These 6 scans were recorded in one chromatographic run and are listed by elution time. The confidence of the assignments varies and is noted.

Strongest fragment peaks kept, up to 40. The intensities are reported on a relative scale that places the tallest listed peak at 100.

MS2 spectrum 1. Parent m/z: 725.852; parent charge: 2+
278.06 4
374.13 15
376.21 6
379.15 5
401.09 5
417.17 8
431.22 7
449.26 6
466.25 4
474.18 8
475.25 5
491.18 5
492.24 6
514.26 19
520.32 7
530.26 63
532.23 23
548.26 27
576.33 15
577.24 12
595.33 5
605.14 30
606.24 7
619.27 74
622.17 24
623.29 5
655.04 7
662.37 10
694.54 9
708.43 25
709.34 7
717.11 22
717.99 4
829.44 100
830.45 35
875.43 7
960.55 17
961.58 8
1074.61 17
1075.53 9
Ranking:
- AAAYNMPGVTVD[+57.0215]GK: fair
- AAAYNMPGVTVDGK[+57.0215]: speculative
Fragment annotation under the best match:
y(3): 376.21
b(5)-NH3: 474.18
y(4): 475.25
b(5): 491.18
y(5): 576.33
b(6)-NH3: 605.14
b(6)-NH3 isotope: 606.24
y(11)²⁺: 619.27
b(6): 622.17
b(6) isotope: 623.29
y(12)²⁺: 655.04
parent-H2O²⁺: 717.11
y(8): 829.44
y(8) isotope: 830.45
b(9): 875.43
y(9): 960.55
y(9) isotope: 961.58
y(10): 1074.61

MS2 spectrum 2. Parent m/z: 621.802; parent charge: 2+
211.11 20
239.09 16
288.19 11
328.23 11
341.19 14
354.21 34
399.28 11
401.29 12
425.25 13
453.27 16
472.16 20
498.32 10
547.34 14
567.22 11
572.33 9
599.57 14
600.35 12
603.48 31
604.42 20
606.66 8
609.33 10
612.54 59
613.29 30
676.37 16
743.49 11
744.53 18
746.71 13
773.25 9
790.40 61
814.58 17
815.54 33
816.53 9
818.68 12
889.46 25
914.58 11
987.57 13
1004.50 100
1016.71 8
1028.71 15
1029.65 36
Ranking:
- [+26.0157]-VLDVNENEER: fair
Fragment annotation:
b(2): 239.09
b(3): 354.21
a(4): 425.25
b(4): 453.27
y(4): 547.34
b(5): 567.22
parent-H2O²⁺: 612.54
y(5): 676.37
y(6): 790.40
y(7): 889.46
y(8): 1004.50

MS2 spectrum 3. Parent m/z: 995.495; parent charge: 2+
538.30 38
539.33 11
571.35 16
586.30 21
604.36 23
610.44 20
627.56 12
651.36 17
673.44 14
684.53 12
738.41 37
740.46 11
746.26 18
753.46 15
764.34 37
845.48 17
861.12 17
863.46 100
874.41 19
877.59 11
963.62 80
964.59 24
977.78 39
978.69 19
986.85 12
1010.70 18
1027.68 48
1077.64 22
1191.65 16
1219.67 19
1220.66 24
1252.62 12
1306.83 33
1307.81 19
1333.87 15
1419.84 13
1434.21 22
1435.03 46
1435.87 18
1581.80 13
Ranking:
- [+57.0215]-LVTEALDNNPQSIEDFK: fair
Fragment annotation:
y(4): 538.30
y(4) isotope: 539.33
b(5): 571.35
y(5): 651.36
b(6): 684.53
y(6): 738.41
y(13)²⁺: 746.26
y(15)²⁺: 861.12
y(8): 963.62
y(8) isotope: 964.59
parent-H2O²⁺: 986.85
b(9)-NH3: 1010.70
b(9): 1027.68
y(9): 1077.64
y(10): 1191.65
b(11): 1252.62
y(11): 1306.83
y(11) isotope: 1307.81
y(12): 1419.84
b(14): 1581.80

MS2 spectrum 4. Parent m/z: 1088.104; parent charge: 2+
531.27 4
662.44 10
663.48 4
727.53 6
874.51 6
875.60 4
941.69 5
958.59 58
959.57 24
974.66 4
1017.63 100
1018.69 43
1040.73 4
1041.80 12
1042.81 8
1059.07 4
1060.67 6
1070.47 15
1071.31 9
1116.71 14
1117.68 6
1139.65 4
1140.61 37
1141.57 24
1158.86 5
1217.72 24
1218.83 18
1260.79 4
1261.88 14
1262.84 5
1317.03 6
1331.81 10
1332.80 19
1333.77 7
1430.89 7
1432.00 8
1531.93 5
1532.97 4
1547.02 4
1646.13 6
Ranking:
- [+57.0215]-TSTIALTNVTVPYALQIANK: speculative
Fragment annotation:
b(5): 531.27
b(7)-H2O: 727.53
b(9)-NH3: 941.69
b(9): 958.59
b(9) isotope: 959.57
y(9): 1017.63
y(9) isotope: 1018.69
y(10): 1116.71
y(10) isotope: 1117.68
b(11)-H2O: 1140.61
b(11)-H2O isotope: 1141.57
b(11): 1158.86
y(11): 1217.72
y(11) isotope: 1218.83
y(13): 1430.89
y(13) isotope: 1432.00
y(14): 1531.93
y(14) isotope: 1532.97

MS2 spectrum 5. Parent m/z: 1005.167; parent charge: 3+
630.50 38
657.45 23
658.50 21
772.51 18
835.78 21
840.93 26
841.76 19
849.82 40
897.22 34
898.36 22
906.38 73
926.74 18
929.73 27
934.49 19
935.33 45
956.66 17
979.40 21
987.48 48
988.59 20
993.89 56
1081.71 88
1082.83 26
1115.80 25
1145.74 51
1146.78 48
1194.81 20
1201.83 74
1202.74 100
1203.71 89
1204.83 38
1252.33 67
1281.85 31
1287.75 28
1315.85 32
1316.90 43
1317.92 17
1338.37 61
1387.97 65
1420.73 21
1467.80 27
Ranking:
- ELGEELHFVQNSTGGVLGPQDSWLLMR at M+1: speculative
- ELGEELHFVQN[+0.9840]STGGVLGPQDSWLLMR: speculative
Fragment annotation under the best match:
b(16)²⁺: 849.82
b(17)-H2O²⁺: 897.22
b(17)²⁺: 906.38
b(18)²⁺: 934.49
y(9): 1145.74
y(10): 1202.74
y(10) isotope: 1203.71
y(11): 1315.85
b(13)-NH3: 1467.80

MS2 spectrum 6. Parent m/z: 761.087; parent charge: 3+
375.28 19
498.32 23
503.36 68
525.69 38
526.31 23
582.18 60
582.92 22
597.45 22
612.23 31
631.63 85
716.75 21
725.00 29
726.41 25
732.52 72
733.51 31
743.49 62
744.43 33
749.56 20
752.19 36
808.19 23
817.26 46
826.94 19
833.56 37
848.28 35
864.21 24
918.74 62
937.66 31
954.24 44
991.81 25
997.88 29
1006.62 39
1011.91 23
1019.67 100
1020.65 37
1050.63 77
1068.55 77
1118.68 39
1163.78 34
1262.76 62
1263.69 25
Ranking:
- [+57.0215]-VIDLNPDLIIVWTTQGADIK: tentative
Fragment annotation:
y(3): 375.28
b(4): 498.32
y(5): 503.36
y(6): 631.63
b(12)²⁺: 725.00
y(7): 732.52
y(7) isotope: 733.51
b(14)-H2O²⁺: 817.26
y(15)-H2O²⁺ or y(15)-NH3²⁺: 826.94
y(8): 833.56
b(16)²⁺: 918.74
b(8): 937.66
b(17)²⁺: 954.24
y(18)-H2O²⁺: 997.88
y(18)²⁺: 1006.62
b(18)²⁺: 1011.91
y(9): 1019.67
y(9) isotope: 1020.65
b(9): 1050.63
b(19)²⁺: 1068.55
y(10): 1118.68
b(10): 1163.78
b(11): 1262.76
b(11) isotope: 1263.69

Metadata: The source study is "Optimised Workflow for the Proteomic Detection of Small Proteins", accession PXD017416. This sample is of Bacillus subtilis subsp. subtilis str. 168 origin. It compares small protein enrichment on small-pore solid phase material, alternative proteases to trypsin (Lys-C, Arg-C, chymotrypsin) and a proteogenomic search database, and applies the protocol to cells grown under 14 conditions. Conditions of this sample: strain: 168 trp+; material: cells; extract: trypsin digest; method: LTQ Orbitrap Elite, CID. The sample was digested using trypsin. Fragmentation used: CID. Fragment m/z values are accurate only to about 0.5.